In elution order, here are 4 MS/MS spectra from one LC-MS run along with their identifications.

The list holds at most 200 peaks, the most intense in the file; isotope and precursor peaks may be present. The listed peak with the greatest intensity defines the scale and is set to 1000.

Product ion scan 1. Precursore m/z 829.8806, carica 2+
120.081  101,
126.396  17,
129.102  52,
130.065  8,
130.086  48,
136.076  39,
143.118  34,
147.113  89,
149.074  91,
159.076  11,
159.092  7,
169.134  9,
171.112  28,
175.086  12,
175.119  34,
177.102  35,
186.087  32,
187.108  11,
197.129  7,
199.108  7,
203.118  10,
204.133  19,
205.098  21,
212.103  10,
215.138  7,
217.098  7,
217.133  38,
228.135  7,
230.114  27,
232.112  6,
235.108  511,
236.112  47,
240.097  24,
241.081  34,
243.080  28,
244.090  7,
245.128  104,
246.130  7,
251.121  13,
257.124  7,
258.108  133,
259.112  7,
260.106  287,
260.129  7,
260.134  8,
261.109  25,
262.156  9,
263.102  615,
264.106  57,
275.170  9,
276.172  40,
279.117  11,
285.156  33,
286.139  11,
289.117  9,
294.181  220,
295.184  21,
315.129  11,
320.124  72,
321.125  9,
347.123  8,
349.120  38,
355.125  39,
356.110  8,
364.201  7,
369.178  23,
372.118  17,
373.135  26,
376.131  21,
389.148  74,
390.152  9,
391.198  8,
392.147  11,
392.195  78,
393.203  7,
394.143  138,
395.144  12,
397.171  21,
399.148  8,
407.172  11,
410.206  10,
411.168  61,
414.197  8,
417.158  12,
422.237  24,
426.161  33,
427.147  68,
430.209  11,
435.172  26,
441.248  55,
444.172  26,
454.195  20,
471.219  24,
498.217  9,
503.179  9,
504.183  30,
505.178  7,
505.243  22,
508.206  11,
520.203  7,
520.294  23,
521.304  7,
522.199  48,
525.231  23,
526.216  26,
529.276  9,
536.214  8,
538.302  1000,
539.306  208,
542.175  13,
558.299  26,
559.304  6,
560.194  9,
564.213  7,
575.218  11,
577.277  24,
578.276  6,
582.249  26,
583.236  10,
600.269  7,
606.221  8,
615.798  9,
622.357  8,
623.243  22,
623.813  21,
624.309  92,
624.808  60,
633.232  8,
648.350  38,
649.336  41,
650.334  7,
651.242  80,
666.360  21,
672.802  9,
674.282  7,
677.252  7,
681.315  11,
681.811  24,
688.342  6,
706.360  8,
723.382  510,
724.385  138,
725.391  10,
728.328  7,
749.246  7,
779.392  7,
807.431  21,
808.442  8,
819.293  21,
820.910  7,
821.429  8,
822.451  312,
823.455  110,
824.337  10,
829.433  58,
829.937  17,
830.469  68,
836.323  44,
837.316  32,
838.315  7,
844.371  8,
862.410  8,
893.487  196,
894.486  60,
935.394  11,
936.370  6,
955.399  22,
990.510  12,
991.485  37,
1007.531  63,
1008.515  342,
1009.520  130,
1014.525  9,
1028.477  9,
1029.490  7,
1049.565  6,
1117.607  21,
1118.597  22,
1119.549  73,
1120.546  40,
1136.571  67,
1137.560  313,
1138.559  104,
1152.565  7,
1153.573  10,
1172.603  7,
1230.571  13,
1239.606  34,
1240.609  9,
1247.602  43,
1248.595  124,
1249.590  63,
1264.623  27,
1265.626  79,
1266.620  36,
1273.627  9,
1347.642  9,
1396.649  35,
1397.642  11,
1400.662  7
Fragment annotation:
ion	m/z
y1	147.113
y2	294.181
y3	441.248
y4	538.302
y5	666.360
y6	723.382
y7	822.451
y8	893.487
y9	1008.515
y10	1137.560
y11	1265.626
y12	1396.649
b2	263.102
b3	394.143
b4	522.199
b5	651.242
b7	837.316
b8	936.370
y1-18	129.102
y1-17	130.086
y2-18	276.172
y4-18	520.294
y5-17	649.336
y6-17	706.360
y9-17	991.485
y10-18	1119.549
y11-18	1247.602
y11-17	1248.595
y11-18(2+)	624.309
b3-18	376.131
b4-17	505.178
b5-18	633.232
b6-17	749.246
b7-18	819.293
a2	235.108
int AV-28	143.118
int AV	171.112
int GQ	186.087
int PF-28	217.133
int AVG	228.135
int QE-28	230.114
int MQ-28	232.112
int QE-18	240.097
int PF	245.128
int FM-28	251.121
int QE	258.108
int MQ	260.106
int FM	279.117
int VGQ	285.156
int N[Deamidated]AV	286.139
int QEN[Deamidated]-18	355.125
int QEN[Deamidated]	373.135
int MQE	389.148
int PFF	392.195
int FMQ	407.172
int GQPF	430.209
int QEN[Deamidated]A	444.172
int FMQE	536.214
imm. F	120.081
a2 iso1	236.112
int PF iso1	246.130
int QE iso1	259.112
int MQ iso1	261.109
b2 iso1	264.106
y2 iso1	295.184
int MQE iso1	390.152
b3 iso1	395.144
y4 iso1	539.306
y11-18(2+) iso1	624.808
y5-17 iso1	650.334
y6 iso1	724.385
y6 iso2	725.391
y7 iso1	823.455
b7 iso1	838.315
y8 iso1	894.486
y9 iso1	1009.520
y10-18 iso1	1120.546
y10 iso1	1138.559
y11-17 iso1	1249.590
y11 iso1	1266.620
y12 iso1	1397.642
Leading candidate: DFMQEN[Deamidated]AVGQPFFK
Est. probability: 0.99
Could also be: none
Chemical formula: C76H107N17O23S; Monoisotopic mass: 1657.7446 Da; Mass error: +1.2 ppm

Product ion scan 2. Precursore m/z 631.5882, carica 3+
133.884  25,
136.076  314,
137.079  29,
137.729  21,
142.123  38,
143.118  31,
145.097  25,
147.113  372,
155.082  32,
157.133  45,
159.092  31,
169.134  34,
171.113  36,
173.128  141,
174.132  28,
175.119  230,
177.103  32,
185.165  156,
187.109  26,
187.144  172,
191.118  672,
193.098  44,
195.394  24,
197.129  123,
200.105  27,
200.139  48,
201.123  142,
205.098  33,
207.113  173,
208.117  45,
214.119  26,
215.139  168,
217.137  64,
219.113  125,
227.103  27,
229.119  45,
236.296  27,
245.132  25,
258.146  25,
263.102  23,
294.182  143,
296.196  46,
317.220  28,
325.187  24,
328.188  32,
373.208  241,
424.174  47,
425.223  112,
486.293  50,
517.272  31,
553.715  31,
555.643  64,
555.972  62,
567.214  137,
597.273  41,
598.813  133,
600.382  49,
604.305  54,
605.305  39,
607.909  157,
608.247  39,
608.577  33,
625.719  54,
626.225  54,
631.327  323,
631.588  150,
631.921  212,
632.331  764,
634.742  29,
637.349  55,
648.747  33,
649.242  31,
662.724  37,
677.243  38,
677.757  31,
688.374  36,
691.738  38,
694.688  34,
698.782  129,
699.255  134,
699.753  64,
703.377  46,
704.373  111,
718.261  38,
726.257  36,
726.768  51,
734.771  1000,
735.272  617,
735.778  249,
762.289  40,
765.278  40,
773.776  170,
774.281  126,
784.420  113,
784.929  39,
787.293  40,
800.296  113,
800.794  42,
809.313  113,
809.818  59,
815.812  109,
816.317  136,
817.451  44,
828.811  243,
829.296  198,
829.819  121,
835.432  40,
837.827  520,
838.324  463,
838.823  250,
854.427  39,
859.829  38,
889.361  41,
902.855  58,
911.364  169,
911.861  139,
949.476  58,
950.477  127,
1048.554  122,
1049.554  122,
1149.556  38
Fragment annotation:
ion	m/z
y1	147.113
y2	294.182
y3	425.223
y5	597.273
y13(2+)	809.313
y14(2+)	837.827
y15(2+)	911.364
y15(3+)	607.909
b2	219.113
y12-18(2+)	726.768
y14-18(2+)	828.811
y15-17(2+)	902.855
a2	191.118
parent(3+)	631.588
imm. Y	136.076
imm. Y iso1	137.079
y15(3+) iso1	608.247
y15(3+) iso2	608.577
parent(3+) iso1	631.921
y13(2+) iso1	809.818
y14(2+) iso1	838.324
y14(2+) iso2	838.823
y15(2+) iso1	911.861
Leading candidate: AFGFNAQTEEYGDMFK plus a calcium ion in place of two protons (+37.947 Da), site not determined
Est. probability: 0.90
Could also be: none

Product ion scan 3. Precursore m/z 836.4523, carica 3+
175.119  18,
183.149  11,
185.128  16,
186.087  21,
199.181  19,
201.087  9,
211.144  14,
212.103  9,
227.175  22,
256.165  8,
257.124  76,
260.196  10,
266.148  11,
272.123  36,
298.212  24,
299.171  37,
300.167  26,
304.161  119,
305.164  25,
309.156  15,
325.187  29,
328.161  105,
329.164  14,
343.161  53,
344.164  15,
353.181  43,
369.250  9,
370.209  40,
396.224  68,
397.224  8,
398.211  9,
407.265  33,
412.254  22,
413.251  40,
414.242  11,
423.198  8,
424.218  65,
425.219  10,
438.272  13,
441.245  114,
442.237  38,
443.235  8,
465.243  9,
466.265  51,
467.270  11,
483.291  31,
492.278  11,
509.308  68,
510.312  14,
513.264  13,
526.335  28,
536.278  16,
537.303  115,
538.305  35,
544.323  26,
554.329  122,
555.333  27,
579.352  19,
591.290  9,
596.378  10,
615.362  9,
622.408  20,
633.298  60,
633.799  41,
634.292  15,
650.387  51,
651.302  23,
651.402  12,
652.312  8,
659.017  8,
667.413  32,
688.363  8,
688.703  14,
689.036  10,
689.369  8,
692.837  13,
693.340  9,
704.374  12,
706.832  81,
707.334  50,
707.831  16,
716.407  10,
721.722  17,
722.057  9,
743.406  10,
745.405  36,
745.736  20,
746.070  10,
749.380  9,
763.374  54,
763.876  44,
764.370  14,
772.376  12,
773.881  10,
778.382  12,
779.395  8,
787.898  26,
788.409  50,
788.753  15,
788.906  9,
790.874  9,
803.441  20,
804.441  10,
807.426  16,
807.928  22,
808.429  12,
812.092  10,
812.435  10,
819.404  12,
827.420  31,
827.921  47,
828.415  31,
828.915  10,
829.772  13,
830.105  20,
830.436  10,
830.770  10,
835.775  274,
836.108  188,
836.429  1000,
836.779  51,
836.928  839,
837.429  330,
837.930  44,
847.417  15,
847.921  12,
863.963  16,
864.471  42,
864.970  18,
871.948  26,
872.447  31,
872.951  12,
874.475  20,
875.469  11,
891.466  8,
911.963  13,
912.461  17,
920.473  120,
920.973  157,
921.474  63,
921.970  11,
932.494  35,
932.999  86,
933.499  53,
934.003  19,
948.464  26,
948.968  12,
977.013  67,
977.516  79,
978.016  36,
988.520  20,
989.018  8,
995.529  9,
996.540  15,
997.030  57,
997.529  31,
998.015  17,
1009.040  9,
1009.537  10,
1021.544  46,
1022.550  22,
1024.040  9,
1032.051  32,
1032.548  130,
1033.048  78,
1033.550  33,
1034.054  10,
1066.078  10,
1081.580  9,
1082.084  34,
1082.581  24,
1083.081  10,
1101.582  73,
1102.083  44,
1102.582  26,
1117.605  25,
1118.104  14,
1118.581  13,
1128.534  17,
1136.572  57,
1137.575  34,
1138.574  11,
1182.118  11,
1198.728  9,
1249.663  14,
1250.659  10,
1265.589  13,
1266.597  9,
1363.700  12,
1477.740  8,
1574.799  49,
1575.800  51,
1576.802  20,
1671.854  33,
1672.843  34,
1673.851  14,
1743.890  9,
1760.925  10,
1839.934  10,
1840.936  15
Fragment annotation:
ion	m/z
y2	260.196
y3	407.265
y4	544.323
y5	615.362
y6	716.407
y7	803.441
y8	874.475
y9	1021.544
y10	1136.572
y11	1249.663
y12	1363.700
y13	1477.740
y14	1574.799
y14(2+)	787.898
y15	1671.854
y16(2+)	871.948
y17	1839.934
y17(2+)	920.473
y18(2+)	977.013
y23(3+)	812.435
b3	257.124
b4	328.161
b5	441.245
b6	554.329
b7	667.413
y15-18(2+)	827.420
y15-17(2+)	827.921
y17-17(2+)	911.963
y20-17(2+)	1081.580
b5-17	424.218
b6-17	537.303
b7-17	650.387
a4	300.167
a5	413.251
a6	526.335
int PAP	266.148
int ALL	298.212
int NAL	299.171
int PPN	309.156
int NID	343.161
int ANAL	370.209
int NALL	412.254
int PPNN	423.198
int PAPPNN	591.290
b4 iso1	329.164
int NID iso1	344.164
b5-17 iso1	425.219
b6-17 iso1	538.305
b6 iso1	555.333
y7 iso1	804.441
y15-17(2+) iso1	828.415
y15-17(2+) iso2	828.915
y16(2+) iso1	872.447
y16(2+) iso2	872.951
y17-17(2+) iso1	912.461
y17(2+) iso1	920.973
y17(2+) iso2	921.474
y17(2+) iso3	921.970
y18(2+) iso1	977.516
y18(2+) iso2	978.016
y9 iso1	1022.550
y20-17(2+) iso1	1082.084
y20-17(2+) iso2	1082.581
y20-17(2+) iso3	1083.081
y10 iso1	1137.575
y10 iso2	1138.574
y11 iso1	1250.659
y14 iso1	1575.800
y14 iso2	1576.802
y17 iso1	1840.936
Leading candidate: AANALLIPAPPNNIDFASTAHFLK selected as M+1
Est. probability: 0.99
Could also be: none
Chemical formula: C116H180N30O32; Monoisotopic mass: 2505.3380 Da

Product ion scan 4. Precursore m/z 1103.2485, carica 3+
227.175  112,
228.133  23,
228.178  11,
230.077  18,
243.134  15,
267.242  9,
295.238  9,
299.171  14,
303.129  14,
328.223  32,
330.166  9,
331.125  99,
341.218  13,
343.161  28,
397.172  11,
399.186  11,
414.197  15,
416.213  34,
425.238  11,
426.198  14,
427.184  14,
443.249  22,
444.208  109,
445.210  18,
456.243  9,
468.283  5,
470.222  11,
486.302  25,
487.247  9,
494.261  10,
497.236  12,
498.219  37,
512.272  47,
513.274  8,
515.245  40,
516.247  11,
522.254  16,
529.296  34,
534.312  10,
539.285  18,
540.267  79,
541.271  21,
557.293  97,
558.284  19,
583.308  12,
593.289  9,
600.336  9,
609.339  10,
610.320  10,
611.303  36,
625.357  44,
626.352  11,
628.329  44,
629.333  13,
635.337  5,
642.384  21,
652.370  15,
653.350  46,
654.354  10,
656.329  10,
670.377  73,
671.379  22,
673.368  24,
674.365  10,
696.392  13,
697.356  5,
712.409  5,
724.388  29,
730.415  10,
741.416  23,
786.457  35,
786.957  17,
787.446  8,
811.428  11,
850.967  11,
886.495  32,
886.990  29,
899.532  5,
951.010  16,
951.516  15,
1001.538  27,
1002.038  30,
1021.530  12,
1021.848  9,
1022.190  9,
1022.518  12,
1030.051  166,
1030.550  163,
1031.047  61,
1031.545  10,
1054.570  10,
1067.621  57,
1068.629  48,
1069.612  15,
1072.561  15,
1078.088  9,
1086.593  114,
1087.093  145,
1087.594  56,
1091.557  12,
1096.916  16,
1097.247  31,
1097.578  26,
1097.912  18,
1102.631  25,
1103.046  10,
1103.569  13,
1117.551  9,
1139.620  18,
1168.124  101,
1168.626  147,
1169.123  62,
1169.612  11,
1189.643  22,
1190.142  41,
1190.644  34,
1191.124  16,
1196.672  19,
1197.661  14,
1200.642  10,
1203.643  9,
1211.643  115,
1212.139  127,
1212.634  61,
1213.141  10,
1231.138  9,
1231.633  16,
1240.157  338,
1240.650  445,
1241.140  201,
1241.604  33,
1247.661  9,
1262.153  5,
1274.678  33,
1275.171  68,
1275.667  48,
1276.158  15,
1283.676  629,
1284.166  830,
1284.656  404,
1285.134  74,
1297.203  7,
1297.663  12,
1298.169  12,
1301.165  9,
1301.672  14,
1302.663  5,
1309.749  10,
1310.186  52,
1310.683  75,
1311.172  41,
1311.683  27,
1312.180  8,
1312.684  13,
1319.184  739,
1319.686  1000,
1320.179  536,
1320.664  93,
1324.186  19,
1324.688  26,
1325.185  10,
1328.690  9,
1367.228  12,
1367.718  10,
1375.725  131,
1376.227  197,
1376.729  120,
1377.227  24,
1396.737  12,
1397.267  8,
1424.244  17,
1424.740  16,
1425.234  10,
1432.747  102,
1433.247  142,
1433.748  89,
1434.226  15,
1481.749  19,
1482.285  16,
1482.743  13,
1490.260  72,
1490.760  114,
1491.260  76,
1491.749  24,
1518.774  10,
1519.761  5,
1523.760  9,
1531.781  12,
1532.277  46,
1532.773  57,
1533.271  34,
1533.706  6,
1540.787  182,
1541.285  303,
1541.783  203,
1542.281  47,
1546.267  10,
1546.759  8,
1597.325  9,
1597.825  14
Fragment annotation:
ion	m/z
y4	486.302
y10(2+)	609.339
y11(2+)	673.368
y13(2+)	786.457
y14(2+)	850.967
y15(2+)	886.495
y16(2+)	951.010
y17(2+)	1001.538
y18(2+)	1030.051
y19(2+)	1086.593
y20(2+)	1168.124
y21(2+)	1211.643
y22(2+)	1240.157
y23(2+)	1283.676
y24(2+)	1319.184
y25(2+)	1375.725
y26(2+)	1432.747
y27(2+)	1490.260
y28(2+)	1540.787
y29(2+)	1597.325
b2	227.175
b3	328.223
b4	443.249
b5	557.293
b6	670.377
b7	741.416
y6-17	712.409
y10-17	1200.642
y10-18(2+)	600.336
y18-17(2+)	1021.530
y19-17(2+)	1078.088
y22-18(2+)	1231.138
y24-18(2+)	1310.186
y26-17(2+)	1424.244
y27-17(2+)	1481.749
y28-18(2+)	1531.781
y28-17(2+)	1532.277
b4-18	425.238
b5-18	539.285
b5-17	540.267
b6-18	652.370
b6-17	653.350
b7-17	724.388
b11-18	1117.551
a5	529.296
a6	642.384
parent-18(3+)	1096.916
int NL	228.133
int DN	230.077
int EL	243.134
int NLA	299.171
int ASGS	303.129
int ITD	330.166
int TDN	331.125
int DNL	343.161
int DNLA	414.197
int ITDN	444.208
b2 iso1	228.178
int ITDN iso1	445.210
b5-17 iso1	541.271
b6-17 iso1	654.354
b6 iso1	671.379
y13(2+) iso1	786.957
y15(2+) iso1	886.990
y16(2+) iso1	951.516
y17(2+) iso1	1002.038
y18(2+) iso1	1030.550
y18(2+) iso2	1031.047
y18(2+) iso3	1031.545
y19(2+) iso1	1087.093
y19(2+) iso2	1087.594
parent-18(3+) iso1	1097.247
parent-18(3+) iso2	1097.578
parent-18(3+) iso3	1097.912
y20(2+) iso1	1168.626
y20(2+) iso2	1169.123
y21(2+) iso1	1212.139
y21(2+) iso2	1212.634
y21(2+) iso3	1213.141
y22-18(2+) iso1	1231.633
y22(2+) iso1	1240.650
y23(2+) iso1	1284.166
y24-18(2+) iso1	1310.683
y24(2+) iso1	1319.686
y24(2+) iso2	1320.179
y25(2+) iso1	1376.227
y25(2+) iso2	1376.729
y25(2+) iso3	1377.227
y26-17(2+) iso1	1424.740
y26-17(2+) iso2	1425.234
y26(2+) iso1	1433.247
y26(2+) iso2	1433.748
y27(2+) iso1	1490.760
y27(2+) iso2	1491.260
y28-17(2+) iso1	1532.773
y28-17(2+) iso2	1533.271
y28(2+) iso1	1541.285
y28(2+) iso2	1541.783
y28(2+) iso3	1542.281
y29(2+) iso1	1597.825
Leading candidate: IITDNLASGSYLGTEAELLQQFNVSRPTLR selected as M+1
Est. probability: 0.99
Could also be: none
Chemical formula: C145H236N40O48; Monoisotopic mass: 3305.7256 Da

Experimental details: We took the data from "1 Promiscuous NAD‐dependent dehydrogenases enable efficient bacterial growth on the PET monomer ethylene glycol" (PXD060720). Species sampled: Paracoccus denitrificans SD1. Sample details: material: cells. Proteins were subjected to digestion with trypsin. Acquisition: HCD on Orbitrap Exploris 480.